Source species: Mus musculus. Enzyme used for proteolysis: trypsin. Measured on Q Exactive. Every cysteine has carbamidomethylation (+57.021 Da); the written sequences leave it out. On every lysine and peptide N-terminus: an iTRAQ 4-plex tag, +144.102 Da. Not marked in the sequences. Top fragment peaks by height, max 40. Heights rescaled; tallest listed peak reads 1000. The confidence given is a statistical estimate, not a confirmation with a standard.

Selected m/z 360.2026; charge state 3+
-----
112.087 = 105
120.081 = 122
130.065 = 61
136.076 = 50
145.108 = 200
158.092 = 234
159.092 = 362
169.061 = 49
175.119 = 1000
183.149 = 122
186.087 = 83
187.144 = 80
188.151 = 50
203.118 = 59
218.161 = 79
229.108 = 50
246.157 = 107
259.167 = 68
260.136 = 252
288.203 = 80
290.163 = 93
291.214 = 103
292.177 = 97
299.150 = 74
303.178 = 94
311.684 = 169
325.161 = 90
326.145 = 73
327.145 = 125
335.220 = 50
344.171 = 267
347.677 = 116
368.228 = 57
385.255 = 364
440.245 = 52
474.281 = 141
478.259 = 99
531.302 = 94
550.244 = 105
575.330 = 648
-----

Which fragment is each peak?
175.119: y1; 385.255: y3; 158.092: y1-NH3; 145.108: tag ion; 120.081: Imm-F; 347.677: b4++; 112.087: Imm-R-NH3; 292.177: b1; 290.163: b3++; 288.203: y2; 368.228: y3-NH3

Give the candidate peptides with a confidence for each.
{"FMRDPIR": "99%"}

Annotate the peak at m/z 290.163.
The signal at m/z 290.163 is annotated b3++: the first 3 residues (FMR), charge 2+.

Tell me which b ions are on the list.
b1, b3 and b4.

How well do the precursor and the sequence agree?
Calc. m/z 360.2031, error -1.4 ppm.

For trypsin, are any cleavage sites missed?
1, namely after R3.